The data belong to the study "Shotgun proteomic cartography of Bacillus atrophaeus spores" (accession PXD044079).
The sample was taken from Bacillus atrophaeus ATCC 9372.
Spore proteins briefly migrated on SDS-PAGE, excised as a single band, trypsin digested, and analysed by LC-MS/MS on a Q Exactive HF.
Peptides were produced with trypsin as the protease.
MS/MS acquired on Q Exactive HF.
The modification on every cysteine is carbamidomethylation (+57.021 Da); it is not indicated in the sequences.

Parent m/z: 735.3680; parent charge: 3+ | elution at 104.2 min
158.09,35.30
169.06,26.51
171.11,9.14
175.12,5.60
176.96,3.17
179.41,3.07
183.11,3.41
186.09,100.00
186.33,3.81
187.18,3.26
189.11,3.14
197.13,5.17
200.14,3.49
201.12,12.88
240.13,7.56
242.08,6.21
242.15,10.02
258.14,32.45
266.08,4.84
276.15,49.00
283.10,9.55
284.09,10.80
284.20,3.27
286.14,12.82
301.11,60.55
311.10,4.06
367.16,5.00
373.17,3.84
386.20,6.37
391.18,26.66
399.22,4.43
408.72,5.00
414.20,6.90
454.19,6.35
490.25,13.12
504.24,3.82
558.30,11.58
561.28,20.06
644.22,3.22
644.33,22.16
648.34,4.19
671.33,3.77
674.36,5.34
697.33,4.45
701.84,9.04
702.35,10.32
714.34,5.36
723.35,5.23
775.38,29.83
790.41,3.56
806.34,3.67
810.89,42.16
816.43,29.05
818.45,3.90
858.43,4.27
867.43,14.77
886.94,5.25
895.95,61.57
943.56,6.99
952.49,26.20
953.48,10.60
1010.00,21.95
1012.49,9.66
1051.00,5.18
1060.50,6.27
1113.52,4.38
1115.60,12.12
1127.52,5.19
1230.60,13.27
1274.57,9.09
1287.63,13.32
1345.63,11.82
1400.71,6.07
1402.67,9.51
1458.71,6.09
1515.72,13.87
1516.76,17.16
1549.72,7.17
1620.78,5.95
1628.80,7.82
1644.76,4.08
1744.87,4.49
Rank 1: NADIGLAFDGDGDRLIAVDEK
Posterior probability: 99%
Mods: none; Calculated mass: 2203.0757 Da; Precursor error: +2.9 ppm; Share of listed intensity explained: 73%; Bonds covered: 15 of 20; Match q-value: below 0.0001; Source protein: Phosphoglucosamine mutase (glmM, A0ABN3ZIP0); Location: 232-252; Measured neutral mass: 2203.082 Da
Assignments:
- a2, 158.09
- b2-NH3, 169.06
- int. IG, 171.11
- b2, 186.09
- int. GLA, 242.15
- y2-H2O, 258.14
- y2, 276.15
- b3-H2O, 283.10
- b3-NH3, 284.09
- int. IGL, 284.20
- int. DIG, 286.14
- b3, 301.11
- y3-H2O, 373.17
- a4, 386.20
- y3, 391.18
- int. DIGL, 399.22
- b4, 414.20
- b5-NH3, 454.19
- y4, 490.25
- y10(2+), 558.30
- y5, 561.28
- y12(2+), 644.33
- y6, 674.36
- y13(2+), 701.84
- y13(2+) 13C, 702.35
- y14(2+), 775.38
- y15(2+), 810.89
- y16-H2O(2+), 858.43
- y16(2+), 867.43
- y17-H2O(2+), 886.94
- y17(2+), 895.95
- y8, 943.56
- y18(2+), 952.49
- y19(2+), 1010.00
- y10, 1115.60
- y12, 1287.63
- y13, 1402.67
- y14, 1549.72
- y15, 1620.78